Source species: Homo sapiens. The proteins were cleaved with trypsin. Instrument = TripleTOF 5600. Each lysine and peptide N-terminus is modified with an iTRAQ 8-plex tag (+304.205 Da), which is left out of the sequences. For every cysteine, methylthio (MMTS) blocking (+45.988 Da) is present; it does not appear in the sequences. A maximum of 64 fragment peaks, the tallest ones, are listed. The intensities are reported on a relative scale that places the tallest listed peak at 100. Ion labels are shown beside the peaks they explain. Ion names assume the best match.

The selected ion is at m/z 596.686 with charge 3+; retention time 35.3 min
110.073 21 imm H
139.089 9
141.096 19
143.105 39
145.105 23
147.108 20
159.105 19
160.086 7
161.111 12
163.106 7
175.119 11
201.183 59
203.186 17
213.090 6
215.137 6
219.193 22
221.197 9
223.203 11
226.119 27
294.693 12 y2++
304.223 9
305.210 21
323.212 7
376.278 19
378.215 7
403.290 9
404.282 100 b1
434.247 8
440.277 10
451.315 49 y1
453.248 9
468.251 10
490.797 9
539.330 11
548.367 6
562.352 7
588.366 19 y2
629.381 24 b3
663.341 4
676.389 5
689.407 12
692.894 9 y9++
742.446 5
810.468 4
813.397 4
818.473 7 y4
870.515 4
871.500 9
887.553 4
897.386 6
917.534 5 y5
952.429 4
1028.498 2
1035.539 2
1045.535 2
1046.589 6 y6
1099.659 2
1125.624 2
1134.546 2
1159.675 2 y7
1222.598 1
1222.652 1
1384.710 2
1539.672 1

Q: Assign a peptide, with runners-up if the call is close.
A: VPQIEVETHK (prob. 99%)

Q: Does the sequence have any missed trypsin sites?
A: It has none.

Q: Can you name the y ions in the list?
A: y1, y2, y4, y5, y6, y7 and y9.

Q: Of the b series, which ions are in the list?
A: b1 and b3.

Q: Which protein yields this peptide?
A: Cytoplasmic dynein 1 heavy chain 1 (DYNC1H1, Q14204), residues 2552 to 2561.